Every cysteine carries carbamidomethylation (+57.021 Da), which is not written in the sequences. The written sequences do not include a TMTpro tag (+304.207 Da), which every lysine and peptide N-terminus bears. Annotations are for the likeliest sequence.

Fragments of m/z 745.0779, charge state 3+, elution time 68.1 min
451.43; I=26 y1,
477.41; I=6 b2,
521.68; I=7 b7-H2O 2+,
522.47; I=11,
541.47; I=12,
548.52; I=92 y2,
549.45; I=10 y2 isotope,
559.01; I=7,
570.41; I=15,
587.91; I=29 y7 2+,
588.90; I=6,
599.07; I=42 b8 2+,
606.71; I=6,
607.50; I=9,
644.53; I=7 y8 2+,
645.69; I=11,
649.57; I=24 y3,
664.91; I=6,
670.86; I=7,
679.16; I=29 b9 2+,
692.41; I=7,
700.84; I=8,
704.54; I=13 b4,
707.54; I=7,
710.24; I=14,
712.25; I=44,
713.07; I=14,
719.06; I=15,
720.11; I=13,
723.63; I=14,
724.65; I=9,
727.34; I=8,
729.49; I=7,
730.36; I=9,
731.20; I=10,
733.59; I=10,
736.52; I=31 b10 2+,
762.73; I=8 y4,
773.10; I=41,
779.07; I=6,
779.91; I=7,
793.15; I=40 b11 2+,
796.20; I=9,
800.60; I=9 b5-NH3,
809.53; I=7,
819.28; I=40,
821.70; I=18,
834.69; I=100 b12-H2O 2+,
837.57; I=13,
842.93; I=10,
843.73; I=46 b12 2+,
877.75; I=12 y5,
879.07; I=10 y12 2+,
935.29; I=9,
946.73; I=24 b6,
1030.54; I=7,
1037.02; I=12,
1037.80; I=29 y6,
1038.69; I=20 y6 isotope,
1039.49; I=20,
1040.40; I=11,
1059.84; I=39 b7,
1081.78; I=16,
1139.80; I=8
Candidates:
* GDLNLELHCDLTPK (prob. 0.99)
Chemical formula: C85[13C]14H163N21[15N]4O30S
Calculated mass: 2232.2069 Da
Error: +2.2 ppm
Organism: Homo sapiens
Measured neutral mass: 2232.212 Da
Stretches of unproven order: G1-D2, L3-N4, L5-E6

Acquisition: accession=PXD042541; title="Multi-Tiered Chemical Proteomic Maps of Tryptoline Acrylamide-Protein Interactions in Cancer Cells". Sample: Homo sapiens. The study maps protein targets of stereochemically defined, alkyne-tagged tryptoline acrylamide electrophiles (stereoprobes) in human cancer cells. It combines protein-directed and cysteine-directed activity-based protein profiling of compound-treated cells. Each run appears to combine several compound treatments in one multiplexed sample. The sample: strain: Ramos; material: cells. Proteolysis: trypsin. The data were collected using CID fragmentation. Fragments were measured at unit resolution, so match them within 0.5 m/z.